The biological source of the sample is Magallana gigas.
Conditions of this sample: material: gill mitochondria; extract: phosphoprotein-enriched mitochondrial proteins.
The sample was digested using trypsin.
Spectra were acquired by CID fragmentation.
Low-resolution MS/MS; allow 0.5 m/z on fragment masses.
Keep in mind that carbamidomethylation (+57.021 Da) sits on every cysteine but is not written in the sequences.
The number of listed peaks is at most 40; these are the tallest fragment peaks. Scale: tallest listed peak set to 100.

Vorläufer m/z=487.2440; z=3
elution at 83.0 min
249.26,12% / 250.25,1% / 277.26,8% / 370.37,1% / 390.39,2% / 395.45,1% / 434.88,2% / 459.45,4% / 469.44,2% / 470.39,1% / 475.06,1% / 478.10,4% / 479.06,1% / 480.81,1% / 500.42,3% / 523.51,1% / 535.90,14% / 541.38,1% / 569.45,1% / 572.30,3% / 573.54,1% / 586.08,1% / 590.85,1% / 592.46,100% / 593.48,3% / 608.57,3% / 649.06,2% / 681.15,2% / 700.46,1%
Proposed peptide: YIIAMVNDHMPR
Estimated probability: 90%
Mods: none
Molecular formula: C64H102N18O17S2
Monoisotopic mass: 1458.7112 Da
Precursor mass error: -0.7 ppm
Matched intensity: 78%
Bond coverage: 4 of 11
Order taken from the database: M5-R12
Fragment matches: 500.42 -> y8++; 535.90 -> y9++ +A; 649.06 -> y11++ +II; 277.26 -> b2 +YI; 249.26 -> a2; 592.46 -> b5 or y10++